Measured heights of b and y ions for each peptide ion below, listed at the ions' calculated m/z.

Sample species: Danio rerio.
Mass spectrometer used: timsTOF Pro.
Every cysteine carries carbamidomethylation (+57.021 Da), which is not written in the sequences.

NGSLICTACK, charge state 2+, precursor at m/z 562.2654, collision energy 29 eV
259.104; 37 b3
307.143; 45 y2
372.188; 22 b4
378.181; 100 y3
479.228; 17 y4
485.272; 28 b5
639.259; 42 y5
752.343; 82 y6
865.427; 27 y7
952.459; 22 y8
977.418; 19 b9
1009.481; 6 y9

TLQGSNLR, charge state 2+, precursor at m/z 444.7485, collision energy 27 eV
215.139; 12 b2
288.203; 15 y2
343.198; 2 b3
400.219; 7 b4
402.246; 14 y3
489.278; 17 y4
546.299; 93 y5
674.358; 100 y6
787.442; 9 y7

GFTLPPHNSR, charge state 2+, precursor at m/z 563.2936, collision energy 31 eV
205.097; 44 b2
262.151; 80 y2
306.145; 30 b3
376.194; 10 y3
419.229; 34 b4
513.253; 48 y4
610.306; 73 y5
707.358; 100 y6
820.442; 56 y7
864.436; 11 b8
921.490; 18 y8

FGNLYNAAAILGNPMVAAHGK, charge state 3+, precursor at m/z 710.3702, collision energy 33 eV
319.140; 42 b3
341.193; 17 y3
405.718; 23 y8(2+)
412.230; 34 y4
432.224; 41 b4
462.740; 100 y9(2+)
483.267; 73 y5
491.250; 42 y10(2+)
547.792; 39 y11(2+)
582.336; 17 y6
595.287; 23 b5
604.334; 36 y12(2+)
639.853; 39 y13(2+)
675.372; 40 y14(2+)
709.330; 33 b6
710.890; 32 y15(2+)
713.376; 45 y7
767.912; 45 y16(2+)
780.367; 7 b7
810.429; 67 y8
849.443; 26 y17(2+)
851.405; 18 b8
905.985; 30 y18(2+)
922.442; 45 b9
924.472; 36 y9
963.488; 14 b19(2+)
981.493; 53 y10
991.517; 30 y20(2+)
991.999; 38 b20(2+)
1035.526; 10 b10
1094.578; 31 y11
1148.610; 9 b11
1207.662; 8 y12
1278.699; 8 y13

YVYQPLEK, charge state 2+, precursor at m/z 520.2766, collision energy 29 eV
263.139; 12 b2
276.155; 6 y2
389.239; 16 y3
426.202; 11 b3
486.292; 100 y4
554.261; 6 b4
614.351; 10 y5
651.314; 6 b5
777.414; 15 y6
876.483; 6 y7

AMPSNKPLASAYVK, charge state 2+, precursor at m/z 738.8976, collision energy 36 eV
203.085; 2 b2
246.181; 5 y2
300.138; 1 b3
387.170; 3 b4
409.245; 6 y3
480.282; 5 y4
501.213; 3 b5
567.314; 8 y5
629.308; 4 b6
638.351; 100 y6
726.360; 2 b7
751.435; 3 y7
839.444; 3 b8
848.488; 53 y8
910.482; 1 b9
976.583; 6 y9
997.514; 2 b10
1068.551; 3 b11
1090.625; 3 y10
1177.658; 3 y11
1231.614; 1 b12
1274.710; 5 y12
1330.682; 1 b13
1405.751; 1 y13